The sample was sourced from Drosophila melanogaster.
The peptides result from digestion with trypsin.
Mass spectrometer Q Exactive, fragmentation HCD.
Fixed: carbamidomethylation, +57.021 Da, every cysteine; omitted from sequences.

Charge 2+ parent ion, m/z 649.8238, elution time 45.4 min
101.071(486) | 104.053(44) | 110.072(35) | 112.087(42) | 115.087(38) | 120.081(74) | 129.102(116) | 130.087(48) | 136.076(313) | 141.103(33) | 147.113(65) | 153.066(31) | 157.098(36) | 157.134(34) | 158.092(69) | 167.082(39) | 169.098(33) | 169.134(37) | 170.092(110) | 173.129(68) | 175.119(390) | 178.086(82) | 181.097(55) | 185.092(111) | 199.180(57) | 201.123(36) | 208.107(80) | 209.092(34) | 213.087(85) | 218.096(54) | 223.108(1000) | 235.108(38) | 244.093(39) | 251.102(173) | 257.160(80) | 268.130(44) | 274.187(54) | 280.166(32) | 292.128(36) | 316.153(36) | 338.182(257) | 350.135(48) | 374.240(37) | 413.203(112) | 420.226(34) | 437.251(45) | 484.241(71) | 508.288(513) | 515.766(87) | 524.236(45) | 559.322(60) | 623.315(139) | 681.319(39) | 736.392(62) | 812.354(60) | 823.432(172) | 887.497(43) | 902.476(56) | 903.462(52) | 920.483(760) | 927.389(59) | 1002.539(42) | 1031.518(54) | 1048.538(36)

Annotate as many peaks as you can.
175.12  y1
274.19  y2
437.25  y3
508.29  y4
623.32  y5
736.39  y6
823.43  y7
920.48  y8
1048.54  y9
251.10  b2
158.09  y1-NH3
257.16  y2-NH3
420.23  y3-NH3
902.48  y8-H2O
903.46  y8-NH3
1031.52  y9-NH3
515.77  y9-H2O^2
223.11  a2
157.10  int. PS-CO
167.08  int. PS-H2O
173.13  int. SL-CO
185.09  int. PS
201.12  int. SL
235.11  int. AY
292.13  int. YQ
350.14  int. DAY
413.20  int. PSLD
484.24  int. PSLDA
101.07  immonium Q
112.09  immonium R-NH3
136.08  immonium Y

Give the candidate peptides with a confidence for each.
SYQPSLDAYVR, probability 99%

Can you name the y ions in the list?
y1, y2, y3, y4, y5, y6, y7, y8 and y9.

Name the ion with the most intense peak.
The m/z 223.108 peak is a2, meaning the first 2 residues (SY), charge 1+, minus CO.

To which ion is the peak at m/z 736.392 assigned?
Peak m/z 736.392 -> y6: the last 6 residues (LDAYVR), charge 1+.

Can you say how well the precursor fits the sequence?
The computed m/z is 649.8224; the error is therefore +2.1 ppm.